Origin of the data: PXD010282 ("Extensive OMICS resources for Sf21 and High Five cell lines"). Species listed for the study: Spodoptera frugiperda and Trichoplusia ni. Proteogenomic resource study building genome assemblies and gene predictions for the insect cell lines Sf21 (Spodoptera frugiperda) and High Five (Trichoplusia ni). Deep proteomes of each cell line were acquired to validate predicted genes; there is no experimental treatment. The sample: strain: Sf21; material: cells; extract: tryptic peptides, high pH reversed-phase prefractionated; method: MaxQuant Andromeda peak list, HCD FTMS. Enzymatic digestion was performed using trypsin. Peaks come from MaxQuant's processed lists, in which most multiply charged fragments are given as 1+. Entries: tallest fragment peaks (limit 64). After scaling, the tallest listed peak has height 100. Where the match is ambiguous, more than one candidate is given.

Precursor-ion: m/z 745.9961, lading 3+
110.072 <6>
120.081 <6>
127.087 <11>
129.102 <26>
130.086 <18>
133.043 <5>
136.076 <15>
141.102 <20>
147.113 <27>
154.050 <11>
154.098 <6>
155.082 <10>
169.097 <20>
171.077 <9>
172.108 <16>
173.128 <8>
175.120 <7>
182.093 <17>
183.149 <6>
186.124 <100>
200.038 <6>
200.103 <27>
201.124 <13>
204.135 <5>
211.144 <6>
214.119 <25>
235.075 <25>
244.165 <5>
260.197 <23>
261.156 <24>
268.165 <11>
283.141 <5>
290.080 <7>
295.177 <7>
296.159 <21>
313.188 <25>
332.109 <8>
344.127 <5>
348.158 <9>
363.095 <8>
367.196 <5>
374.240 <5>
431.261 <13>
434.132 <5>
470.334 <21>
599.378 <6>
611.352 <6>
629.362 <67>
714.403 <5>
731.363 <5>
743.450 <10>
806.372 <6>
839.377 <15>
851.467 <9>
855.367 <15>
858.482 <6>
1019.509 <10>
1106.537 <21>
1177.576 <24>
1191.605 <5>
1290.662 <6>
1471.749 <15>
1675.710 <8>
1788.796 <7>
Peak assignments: 147.113 y1 +K, 260.197 y2 +L, 470.334 y4 +PI, 599.378 y5 +E, 714.403 y6 +D, 851.467 y7 +H, 1675.710 y13, 1788.796 y14 +L, 214.119 b2 +NV, 129.102 y1-H2O, 130.086 y1-NH3, 1191.605 y10-CH4SO, 283.141 b3-H2O, 186.124 a2, 348.158 SM(+15.99)L internal, 110.072 immonium H, 133.043 immonium C(cam)
Top hit: NVSM(+15.99)LC(+57.02)EMM(+15.99)QEHDEPILK
Assignment confidence: low, 55%
Alternatives: NVSM(+15.99)LC(+57.02)EM(+15.99)MQEHDEPILK (low, 40%); NVSMLC(+57.02)EM(+15.99)M(+15.99)QEHDEPILK (very low, 5%)